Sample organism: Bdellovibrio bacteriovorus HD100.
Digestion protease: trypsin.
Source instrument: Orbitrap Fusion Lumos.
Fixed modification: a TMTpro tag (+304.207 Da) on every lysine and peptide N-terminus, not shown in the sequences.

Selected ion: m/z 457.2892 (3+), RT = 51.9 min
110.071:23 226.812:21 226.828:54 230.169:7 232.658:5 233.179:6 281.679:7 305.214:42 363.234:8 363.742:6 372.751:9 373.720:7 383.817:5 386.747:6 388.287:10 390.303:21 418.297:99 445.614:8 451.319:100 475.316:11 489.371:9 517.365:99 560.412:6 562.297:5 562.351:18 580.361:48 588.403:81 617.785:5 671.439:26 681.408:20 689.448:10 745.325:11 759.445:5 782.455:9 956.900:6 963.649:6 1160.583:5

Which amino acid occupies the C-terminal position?
Lysine, K.

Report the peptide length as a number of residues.
It has 7 residues.

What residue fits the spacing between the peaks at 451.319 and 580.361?
They sit 129.042 apart, and that matches glutamate (E) (residue mass 129.043).

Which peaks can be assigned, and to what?
451.319 y1, 580.361 y2, 681.408 y3, 782.455 y4, 418.297 b1, 517.365 b2, 588.403 b3, 689.448 b4, 562.351 y2-H2O, 281.679 y2-H2O 2+, 671.439 b4-H2O, 390.303 a1, 489.371 a2, 560.412 a3, 305.214 cleaved tag

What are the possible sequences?
1. IVATTEK (prob. 99%)

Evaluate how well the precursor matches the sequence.
Calc. m/z 457.2897, error -1.2 ppm.

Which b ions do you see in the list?
b1, b2, b3 and b4.

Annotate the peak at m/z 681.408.
The annotation at m/z 681.408 is y3, which stands for the last 3 residues (TEK), charge 1+.

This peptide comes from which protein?
Ferrous iron transport protein B (feoB, Q6MLY6), residues 222 to 228.